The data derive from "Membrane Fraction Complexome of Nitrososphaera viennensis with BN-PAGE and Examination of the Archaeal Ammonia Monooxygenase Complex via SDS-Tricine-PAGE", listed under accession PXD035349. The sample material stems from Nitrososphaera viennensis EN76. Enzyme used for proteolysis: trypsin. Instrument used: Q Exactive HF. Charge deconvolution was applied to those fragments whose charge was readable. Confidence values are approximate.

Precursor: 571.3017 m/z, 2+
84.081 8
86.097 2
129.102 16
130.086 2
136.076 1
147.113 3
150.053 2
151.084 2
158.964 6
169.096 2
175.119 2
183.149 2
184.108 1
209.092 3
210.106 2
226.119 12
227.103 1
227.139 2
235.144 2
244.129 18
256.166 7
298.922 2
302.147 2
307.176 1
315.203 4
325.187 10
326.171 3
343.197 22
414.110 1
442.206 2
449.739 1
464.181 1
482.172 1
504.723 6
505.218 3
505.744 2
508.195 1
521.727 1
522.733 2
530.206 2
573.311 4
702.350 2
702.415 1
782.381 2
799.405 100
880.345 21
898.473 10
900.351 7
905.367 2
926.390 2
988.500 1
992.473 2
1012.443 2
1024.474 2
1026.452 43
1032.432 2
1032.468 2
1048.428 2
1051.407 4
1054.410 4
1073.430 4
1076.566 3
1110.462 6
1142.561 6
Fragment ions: 84.081: Imm-K-17, 175.119: y1, 226.119: b2-18, 227.103: b2-17, 244.129: b2, 315.203: a3, 325.187: b3-18, 326.171: b3-17, 343.197: b3, 449.739: y8(2+), 573.311: y5, 702.350: y6, 782.381: y7-17, 799.405: y7, 898.473: y8
Possible identities: {"DKVPENVNAR": "very high"}
Modified residues: none | Calculated mass: 1140.5887 Da | Precursor mass error: +0.1 ppm | Explained intensity: 50% | Bonds covered: 5 of 9 | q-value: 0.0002 | From protein: Bmp family protein (NVIE_007390, A0A060HE73) | Protein's organism: Nitrososphaera viennensis | Measured neutral mass: 1140.589 Da | Residues whose order the peaks leave open: D1-K2, N6-A9